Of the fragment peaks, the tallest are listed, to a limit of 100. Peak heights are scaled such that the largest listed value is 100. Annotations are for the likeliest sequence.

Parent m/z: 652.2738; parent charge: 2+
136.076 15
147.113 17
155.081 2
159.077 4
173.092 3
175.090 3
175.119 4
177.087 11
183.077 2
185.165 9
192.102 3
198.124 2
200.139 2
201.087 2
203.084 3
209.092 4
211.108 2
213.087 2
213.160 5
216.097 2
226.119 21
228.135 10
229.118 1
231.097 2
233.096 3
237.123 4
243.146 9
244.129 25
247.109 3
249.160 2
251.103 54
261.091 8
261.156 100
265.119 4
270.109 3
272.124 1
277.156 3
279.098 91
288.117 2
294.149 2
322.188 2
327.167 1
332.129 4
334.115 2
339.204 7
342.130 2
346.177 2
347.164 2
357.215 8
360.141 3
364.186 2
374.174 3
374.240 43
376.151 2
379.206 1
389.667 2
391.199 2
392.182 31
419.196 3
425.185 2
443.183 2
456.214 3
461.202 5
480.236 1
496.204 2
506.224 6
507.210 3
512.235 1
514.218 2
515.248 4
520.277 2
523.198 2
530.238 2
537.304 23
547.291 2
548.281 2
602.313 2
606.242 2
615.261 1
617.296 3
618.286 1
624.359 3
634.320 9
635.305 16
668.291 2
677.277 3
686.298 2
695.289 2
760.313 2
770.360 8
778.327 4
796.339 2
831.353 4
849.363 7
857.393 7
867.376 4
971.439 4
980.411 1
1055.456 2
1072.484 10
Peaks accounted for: 177.087 y2 +AS, 265.119 b2 +YT, 695.289 b6, 796.339 b7 +T, 867.376 b8 +A, 159.077 y2-H2O, 288.117 y3-H2O, 247.109 b2-H2O, 376.151 b3-H2O, 606.242 b5-H2O, 677.277 b6-H2O, 778.327 b7-H2O, 849.363 b8-H2O, 980.411 b9-H2O, 237.123 a2, 136.076 imm. Y
Sequences that fit: {"YTEETATAMEAS": "90%"}
PTMs: none | Calculated monoisotopic mass: 1302.5286 Da | Precursor mass error: +3.4 ppm | Protein match: Ribosomal protein L26 (RpL26, Q5UAR3) | Location: 137-148 | Species: Bombyx mori | Precursor neutral mass: 1302.533 Da | Order not shown by the fragments: Y1-T2, E3-A6, M9-E10, A11-S12

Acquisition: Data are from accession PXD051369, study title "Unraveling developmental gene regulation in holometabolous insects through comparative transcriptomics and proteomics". organism=Bombyx mori. Cryo-milled whole animals lysed in LDS/DTT, short NuPAGE gel run, in-gel trypsin digestion, C18 StageTips; 50 cm C18 nanoLC, Orbitrap Exploris 480, positive mode, top-20 DDA; MaxQuant LFQ. Sample details: material: whole animal; time: egg, freshly laid (white); stage: egg. enzyme=trypsin. Spectra were recorded on Orbitrap Exploris 480 using HCD fragmentation.